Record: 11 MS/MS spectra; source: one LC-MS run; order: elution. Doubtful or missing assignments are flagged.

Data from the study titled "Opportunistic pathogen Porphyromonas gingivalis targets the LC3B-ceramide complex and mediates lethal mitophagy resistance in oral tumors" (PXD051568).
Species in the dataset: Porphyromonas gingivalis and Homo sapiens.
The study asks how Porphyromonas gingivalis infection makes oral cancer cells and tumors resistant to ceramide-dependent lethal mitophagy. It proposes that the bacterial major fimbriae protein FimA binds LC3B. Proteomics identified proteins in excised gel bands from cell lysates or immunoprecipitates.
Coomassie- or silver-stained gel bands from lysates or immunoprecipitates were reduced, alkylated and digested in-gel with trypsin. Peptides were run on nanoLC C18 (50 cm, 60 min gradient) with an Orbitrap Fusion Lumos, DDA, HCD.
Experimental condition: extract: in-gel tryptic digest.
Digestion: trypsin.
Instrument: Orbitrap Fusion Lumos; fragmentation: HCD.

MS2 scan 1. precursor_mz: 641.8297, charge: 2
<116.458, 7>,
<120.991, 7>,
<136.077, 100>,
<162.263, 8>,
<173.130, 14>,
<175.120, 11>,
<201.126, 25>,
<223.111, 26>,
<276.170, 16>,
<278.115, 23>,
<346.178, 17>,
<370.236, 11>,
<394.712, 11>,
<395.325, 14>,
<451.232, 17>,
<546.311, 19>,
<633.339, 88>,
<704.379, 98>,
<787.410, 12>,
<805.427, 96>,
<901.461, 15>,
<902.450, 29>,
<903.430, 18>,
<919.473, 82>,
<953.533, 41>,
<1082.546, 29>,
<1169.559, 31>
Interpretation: LSYNTASNK(fo)TR 0.85; none of these 0.15
Interpreted peaks:
y1: 175.120
y2: 276.170
y4: 546.311
y5: 633.339
y6: 704.379
y7: 805.427
y8: 919.473
y9: 1082.546
y10: 1169.559
b2: 201.126
y7-H2O: 787.410
y8-H2O: 901.461
y8-NH3: 902.450
y8-H2O²⁺: 451.232
b3-H2O: 346.178
a2: 173.130
int. YN: 278.115
Imm-Y: 136.077

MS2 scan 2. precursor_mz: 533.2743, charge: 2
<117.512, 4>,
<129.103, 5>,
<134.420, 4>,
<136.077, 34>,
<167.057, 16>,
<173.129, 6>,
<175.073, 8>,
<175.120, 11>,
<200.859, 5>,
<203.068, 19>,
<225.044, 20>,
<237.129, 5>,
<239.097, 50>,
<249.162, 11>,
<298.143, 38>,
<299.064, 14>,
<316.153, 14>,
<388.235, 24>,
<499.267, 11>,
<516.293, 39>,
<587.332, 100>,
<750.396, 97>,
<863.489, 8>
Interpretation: DSLYAQGK(fo)R 0.90
Interpreted peaks:
y1: 175.120
y3: 388.235
y4: 516.293
y5: 587.332
y6: 750.396
y7: 863.489
b2: 203.068
b3: 316.153
y4-NH3: 499.267
b3-H2O: 298.143
a2: 175.073
Imm-Y: 136.077

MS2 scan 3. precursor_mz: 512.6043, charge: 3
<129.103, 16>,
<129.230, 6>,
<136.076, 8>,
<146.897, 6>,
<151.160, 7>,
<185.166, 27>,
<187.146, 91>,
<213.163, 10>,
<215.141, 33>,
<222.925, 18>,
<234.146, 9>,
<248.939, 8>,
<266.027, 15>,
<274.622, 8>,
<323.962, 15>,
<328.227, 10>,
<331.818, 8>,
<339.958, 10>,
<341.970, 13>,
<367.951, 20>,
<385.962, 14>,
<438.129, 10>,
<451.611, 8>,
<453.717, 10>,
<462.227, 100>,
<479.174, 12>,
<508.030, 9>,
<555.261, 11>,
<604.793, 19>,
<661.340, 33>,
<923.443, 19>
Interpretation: TLLVADPRRC(triox)ESK 0.35; none of these 0.65
Interpreted peaks:
y2: 234.146
y7: 923.443
y7²⁺: 462.227
y9²⁺: 555.261
y10²⁺: 604.793
y11²⁺: 661.340
b2: 215.141
b3: 328.227
y1-H2O: 129.103
y7-NH3²⁺: 453.717
a2: 187.146
int. LV-CO: 185.166
int. LV: 213.163

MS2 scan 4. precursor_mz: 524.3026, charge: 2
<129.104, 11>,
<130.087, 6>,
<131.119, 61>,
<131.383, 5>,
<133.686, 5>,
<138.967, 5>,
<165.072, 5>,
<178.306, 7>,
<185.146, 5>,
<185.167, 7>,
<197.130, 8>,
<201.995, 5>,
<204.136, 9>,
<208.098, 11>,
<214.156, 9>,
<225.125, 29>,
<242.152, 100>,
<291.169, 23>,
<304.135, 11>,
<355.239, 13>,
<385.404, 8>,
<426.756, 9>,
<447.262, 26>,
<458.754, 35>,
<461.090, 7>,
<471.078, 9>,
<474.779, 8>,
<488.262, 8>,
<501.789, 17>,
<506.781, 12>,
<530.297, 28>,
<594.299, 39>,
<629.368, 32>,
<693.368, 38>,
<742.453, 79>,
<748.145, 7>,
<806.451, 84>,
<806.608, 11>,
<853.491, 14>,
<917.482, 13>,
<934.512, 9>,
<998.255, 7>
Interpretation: LQLVM(ox)K(fo)SGK 0.90
Interpreted peaks:
y2: 204.136
y3: 291.169
y4: 447.262
y5: 594.299
y6: 693.368
y7: 806.451
y8: 934.512
b2: 242.152
b3: 355.239
y1-H2O: 129.104
y1-NH3: 130.087
y5-CH4SO: 530.297
y6-CH4SO: 629.368
y7-CH4SO: 742.453
y8-NH3: 917.482
y8-H2O²⁺: 458.754
b2-NH3: 225.125
a2: 214.156
int. M(ox)K(fo): 304.135
int. QLVM(ox): 488.262

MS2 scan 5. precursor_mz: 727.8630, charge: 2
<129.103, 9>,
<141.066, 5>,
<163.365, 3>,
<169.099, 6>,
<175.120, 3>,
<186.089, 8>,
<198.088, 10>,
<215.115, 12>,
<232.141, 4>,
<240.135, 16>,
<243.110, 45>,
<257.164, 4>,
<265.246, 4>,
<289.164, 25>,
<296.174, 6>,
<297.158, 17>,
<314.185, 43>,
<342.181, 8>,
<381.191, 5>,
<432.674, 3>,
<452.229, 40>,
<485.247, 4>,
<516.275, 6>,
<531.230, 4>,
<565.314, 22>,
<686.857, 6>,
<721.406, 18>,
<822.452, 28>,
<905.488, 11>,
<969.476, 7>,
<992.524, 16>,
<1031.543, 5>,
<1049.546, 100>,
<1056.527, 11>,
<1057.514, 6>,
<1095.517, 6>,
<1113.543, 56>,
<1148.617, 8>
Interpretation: GGAGVGSM(ox)TK(fo)IYGGR 0.90
Interpreted peaks:
y1: 175.120
y2: 232.141
y3: 289.164
y4: 452.229
y5: 565.314
y6: 721.406
y7: 822.452
y8²⁺: 485.247
y9: 1056.527
y10: 1113.543
b3: 186.089
b4: 243.110
b5: 342.181
y2-NH3: 215.115
y8-CH4SO: 905.488
y9-CH4SO: 992.524
y10-CH4SO: 1049.546
y11-CH4SO: 1148.617
b6-H2O: 381.191
a5: 314.185

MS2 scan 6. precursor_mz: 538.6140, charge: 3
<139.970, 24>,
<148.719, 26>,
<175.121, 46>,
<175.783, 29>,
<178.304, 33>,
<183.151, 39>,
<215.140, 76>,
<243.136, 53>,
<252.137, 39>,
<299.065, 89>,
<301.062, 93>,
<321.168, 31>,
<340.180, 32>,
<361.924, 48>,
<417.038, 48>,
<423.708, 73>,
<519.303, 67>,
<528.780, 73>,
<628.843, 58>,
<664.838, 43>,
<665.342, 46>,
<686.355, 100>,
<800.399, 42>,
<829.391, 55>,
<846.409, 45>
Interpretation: IEDVTPIPS(fo)DSTRR 0.30; IEDVTPIPSDS(fo)TRR 0.05; none of these 0.65
Interpreted peaks for the leading candidate:
y1: 175.121
y4: 519.303
y7: 846.409
y7²⁺: 423.708
y9²⁺: 528.780
y11²⁺: 628.843
y12²⁺: 686.355
b2: 243.136
y7-NH3: 829.391
a2: 215.140

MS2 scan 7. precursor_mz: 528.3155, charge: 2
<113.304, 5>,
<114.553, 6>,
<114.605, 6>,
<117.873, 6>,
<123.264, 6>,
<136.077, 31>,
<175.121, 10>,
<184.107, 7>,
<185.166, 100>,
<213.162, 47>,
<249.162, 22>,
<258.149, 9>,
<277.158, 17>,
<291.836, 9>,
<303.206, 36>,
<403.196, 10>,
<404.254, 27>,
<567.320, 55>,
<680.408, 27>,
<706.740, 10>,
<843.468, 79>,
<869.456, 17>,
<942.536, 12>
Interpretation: IVYLYTK(fo)K 0.60; IVYLYTKK(fo) 0.30
Interpreted peaks for the leading candidate:
y2: 303.206
y3: 404.254
y4: 567.320
y5: 680.408
y6: 843.468
y7: 942.536
b2: 213.162
a2: 185.166
int. YL-CO: 249.162
int. TK(fo): 258.149
int. YL: 277.158
Imm-Y: 136.077

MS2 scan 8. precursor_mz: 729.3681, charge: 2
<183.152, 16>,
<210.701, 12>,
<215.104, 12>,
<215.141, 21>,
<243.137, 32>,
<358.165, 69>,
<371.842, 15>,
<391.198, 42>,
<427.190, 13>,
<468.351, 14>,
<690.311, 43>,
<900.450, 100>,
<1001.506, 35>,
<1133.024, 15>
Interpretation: IEDVTPIPSDS(fo)TR 0.70; IEDVTPIPSDST(fo)R 0.15; none of these 0.15
Interpreted peaks for the leading candidate:
y3: 391.198
y6: 690.311
y8: 900.450
y9: 1001.506
b2: 243.137
b3: 358.165
a2: 215.141
int. DV: 215.104

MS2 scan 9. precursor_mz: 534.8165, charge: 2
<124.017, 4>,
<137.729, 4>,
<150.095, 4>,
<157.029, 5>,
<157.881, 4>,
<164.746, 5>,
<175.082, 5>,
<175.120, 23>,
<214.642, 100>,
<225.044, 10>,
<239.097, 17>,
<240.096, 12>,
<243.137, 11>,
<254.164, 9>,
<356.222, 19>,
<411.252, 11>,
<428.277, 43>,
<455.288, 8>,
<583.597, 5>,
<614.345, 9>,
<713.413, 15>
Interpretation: (fo)-TLLVADPRR 0.85; none of these 0.15
Interpreted peaks:
y1: 175.120
y3: 428.277
y5: 614.345
y6: 713.413
b2: 243.137
b3: 356.222
b4: 455.288
y3-NH3: 411.252
int. PR: 254.164

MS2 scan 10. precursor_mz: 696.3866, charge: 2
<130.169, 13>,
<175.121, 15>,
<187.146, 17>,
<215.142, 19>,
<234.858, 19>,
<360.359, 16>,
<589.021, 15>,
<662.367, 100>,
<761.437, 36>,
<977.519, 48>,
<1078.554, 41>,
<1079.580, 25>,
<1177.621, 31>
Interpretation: ITVTSEVPFSK(fo)R 0.60; ITVTSEVPFS(fo)KR 0.30
Interpreted peaks for the leading candidate:
y1: 175.121
y5: 662.367
y6: 761.437
y8: 977.519
y9: 1078.554
y10: 1177.621
b2: 215.142
a2: 187.146

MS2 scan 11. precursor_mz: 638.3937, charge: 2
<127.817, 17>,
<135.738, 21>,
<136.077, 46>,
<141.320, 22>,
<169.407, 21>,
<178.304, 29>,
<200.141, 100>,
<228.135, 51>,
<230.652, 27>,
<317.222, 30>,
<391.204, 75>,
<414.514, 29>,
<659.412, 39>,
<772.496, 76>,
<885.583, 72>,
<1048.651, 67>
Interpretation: NLYIISVK(fo)GIK 0.75; NLYIIS(fo)VKGIK 0.15; none of these 0.10
Interpreted peaks for the leading candidate:
y3: 317.222
y6: 659.412
y7: 772.496
y8: 885.583
y9: 1048.651
b2: 228.135
b3: 391.204
a2: 200.141
Imm-Y: 136.077